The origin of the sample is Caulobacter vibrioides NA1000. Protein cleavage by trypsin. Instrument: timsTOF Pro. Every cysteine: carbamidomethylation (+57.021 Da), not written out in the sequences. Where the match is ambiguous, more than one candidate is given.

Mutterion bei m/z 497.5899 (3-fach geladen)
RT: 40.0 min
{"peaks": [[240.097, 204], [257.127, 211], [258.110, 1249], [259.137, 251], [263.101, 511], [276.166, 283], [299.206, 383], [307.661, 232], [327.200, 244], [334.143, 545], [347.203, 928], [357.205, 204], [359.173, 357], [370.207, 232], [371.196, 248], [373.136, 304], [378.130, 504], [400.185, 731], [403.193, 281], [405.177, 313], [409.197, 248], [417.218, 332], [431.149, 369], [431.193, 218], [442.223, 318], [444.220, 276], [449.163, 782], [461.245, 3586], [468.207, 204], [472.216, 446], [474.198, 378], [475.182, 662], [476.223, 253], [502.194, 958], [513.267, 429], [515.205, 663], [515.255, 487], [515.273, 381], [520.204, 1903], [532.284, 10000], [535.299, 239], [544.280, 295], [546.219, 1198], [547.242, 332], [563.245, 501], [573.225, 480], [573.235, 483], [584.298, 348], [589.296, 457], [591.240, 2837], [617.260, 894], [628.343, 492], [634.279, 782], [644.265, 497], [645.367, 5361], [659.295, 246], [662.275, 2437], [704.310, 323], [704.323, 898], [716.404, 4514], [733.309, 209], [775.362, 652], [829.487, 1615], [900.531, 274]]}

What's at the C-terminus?
R, arginine.

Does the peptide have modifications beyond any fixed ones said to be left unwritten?
Negative.

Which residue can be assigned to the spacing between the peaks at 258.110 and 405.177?
Observed difference: 147.067. Matching residue: phenylalanine (F). Residue mass: 147.068.

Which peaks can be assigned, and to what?
* 240.097 = b3-H2O
* 258.110 = b3
* 259.137 = y2-NH3
* 263.101 = internal DF
* 276.166 = y2
* 327.200 = internal AALA
* 347.203 = y3
* 370.207 = internal ALAN
* 378.130 = internal DFD
* 405.177 = b4
* 444.220 = y4-NH3
* 449.163 = internal ADFD
* 461.245 = y4
* 502.194 = b5-H2O
* 515.255 = y5-NH3
* 520.204 = b5
* 532.284 = y5
* 563.245 = a6
* 573.235 = b6-H2O
* 591.240 = b6
* 628.343 = y6-NH3
* 634.279 = a7
* 644.265 = b7-H2O
* 645.367 = y6
* 662.275 = b7
* 716.404 = y7
* 775.362 = b8
* 829.487 = y8
* 900.531 = y9

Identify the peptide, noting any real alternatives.
AADFDAALALANATR (very strong)

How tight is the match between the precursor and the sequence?
Calculated m/z 497.5914 implies an error of -3.1 ppm.

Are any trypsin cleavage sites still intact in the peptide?
No.